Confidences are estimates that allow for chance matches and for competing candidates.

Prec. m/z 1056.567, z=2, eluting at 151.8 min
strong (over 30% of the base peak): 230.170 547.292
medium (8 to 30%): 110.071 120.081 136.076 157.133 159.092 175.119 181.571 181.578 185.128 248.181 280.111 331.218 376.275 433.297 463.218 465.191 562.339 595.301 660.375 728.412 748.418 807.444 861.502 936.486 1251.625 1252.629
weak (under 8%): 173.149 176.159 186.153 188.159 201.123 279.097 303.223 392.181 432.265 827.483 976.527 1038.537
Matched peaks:
y1 +K[TMT6plex]	376.275
y2 +G	433.297
y3 +E	562.339
y4 +W	748.418
y5 +L	861.502
y6 +D	976.527
b1 +[TMT6plex]-T	331.218
b2 +T	432.265
b3 +D	547.292
b4 +I	660.375
b5 +F	807.444
b6 +Q[Deamidated]	936.486
b9 +TVD	1251.625
a1	303.223
int. TV	201.123
immonium F	120.081
immonium W	159.092
cleaved tag	230.170
b9 isotope	1252.629
Candidate sequences: {"[TMT6plex]-TTDIFQ[Deamidated]TVDLWEGK[TMT6plex]": "99%"}
PTMs: a TMT 6/10/11-plex tag on the N-terminus, deamidation on Q6 and a TMT 6/10/11-plex tag on K14 | Formula: C91[13C]8H152N18[15N]2O30 | Calculated monoisotopic mass: 2111.1192 Da | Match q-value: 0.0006 | Measured neutral mass: 2111.119 Da | Residues the ladder does not order: T7-V8

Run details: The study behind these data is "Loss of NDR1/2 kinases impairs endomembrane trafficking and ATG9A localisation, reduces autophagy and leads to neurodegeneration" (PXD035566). Material from Mus musculus was analysed. Sample conditions: strain: C57BL/6J background; material: hippocampus; time: postnatal day 20; extract: total proteome (phospho-enrichment flow-through), high-pH reversed-phase fraction; tmt mix: 5 control and 5 Ndr1/2 double knockout hippocampi; fraction: high-pH fraction 4. Cleaved with trypsin. Data were collected with HCD fragmentation on Orbitrap Eclipse.